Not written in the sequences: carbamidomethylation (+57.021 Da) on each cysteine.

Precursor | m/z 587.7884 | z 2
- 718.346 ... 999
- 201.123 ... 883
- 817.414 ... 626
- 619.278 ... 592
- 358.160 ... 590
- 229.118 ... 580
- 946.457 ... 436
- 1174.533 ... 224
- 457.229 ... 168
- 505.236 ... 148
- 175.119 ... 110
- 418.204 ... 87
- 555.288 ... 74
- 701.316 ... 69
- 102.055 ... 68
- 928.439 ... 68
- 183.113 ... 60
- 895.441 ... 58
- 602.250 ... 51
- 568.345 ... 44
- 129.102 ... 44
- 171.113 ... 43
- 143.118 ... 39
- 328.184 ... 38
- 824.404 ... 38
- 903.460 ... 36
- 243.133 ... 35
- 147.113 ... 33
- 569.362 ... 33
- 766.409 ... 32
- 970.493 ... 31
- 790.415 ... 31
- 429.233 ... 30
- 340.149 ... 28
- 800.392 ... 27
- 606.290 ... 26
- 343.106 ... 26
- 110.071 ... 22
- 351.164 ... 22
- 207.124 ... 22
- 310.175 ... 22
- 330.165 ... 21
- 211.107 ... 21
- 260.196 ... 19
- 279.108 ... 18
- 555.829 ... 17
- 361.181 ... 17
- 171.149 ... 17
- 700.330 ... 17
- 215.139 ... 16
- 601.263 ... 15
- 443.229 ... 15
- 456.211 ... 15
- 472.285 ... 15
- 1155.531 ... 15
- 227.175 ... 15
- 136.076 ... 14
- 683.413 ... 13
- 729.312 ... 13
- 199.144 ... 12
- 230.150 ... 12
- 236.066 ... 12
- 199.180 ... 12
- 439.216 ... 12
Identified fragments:
* 175.12 = y1 +R
* 361.18 = y3 +GE
* 418.20 = y4 +G
* 505.24 = y5 +S
* 619.28 = y6 +N
* 718.35 = y7 +V
* 817.41 = y8 +V
* 946.46 = y9 +E
* 229.12 = b2 +DL
* 358.16 = b3 +E
* 457.23 = b4 +V
* 601.26 = y6-H2O
* 602.25 = y6-NH3
* 700.33 = y7-H2O
* 701.32 = y7-NH3
* 351.16 = y7-NH3++
* 800.39 = y8-NH3
* 928.44 = y9-H2O
* 211.11 = b2-H2O
* 340.15 = b3-H2O
* 439.22 = b4-H2O
* 201.12 = a2
* 330.17 = a3
* 429.23 = a4
* 171.15 = internal VV-CO
* 199.14 = internal VV
* 215.14 = internal LE-CO
* 243.13 = internal LE
* 310.18 = internal EVV-H2O
* 328.18 = internal EVV
* 102.06 = immonium E
Peptide call: DLEVVNSGGER
Chance of being right: 0.99
Also possible: none
PTMs: none; Monoisotopic mass: 1173.5626 Da; Mass error: -0.3 ppm; Matched intensity: 84%; Cleavages seen: 8 of 10

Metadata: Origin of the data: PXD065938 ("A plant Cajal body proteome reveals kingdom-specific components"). The sample material stems from Nicotiana benthamiana. Recorded for this sample: material: leaf nuclear fractions and isolated Cajal bodies; extract: fluorescence-activated sorted nuclei and particles, crosslink reversed; method: label-free, Orbitrap Exploris 480, top20 HCD; pooled peak list. The protease here was trypsin. Processing: isotope clusters collapsed and converted to charge 1; other peaks left as measured.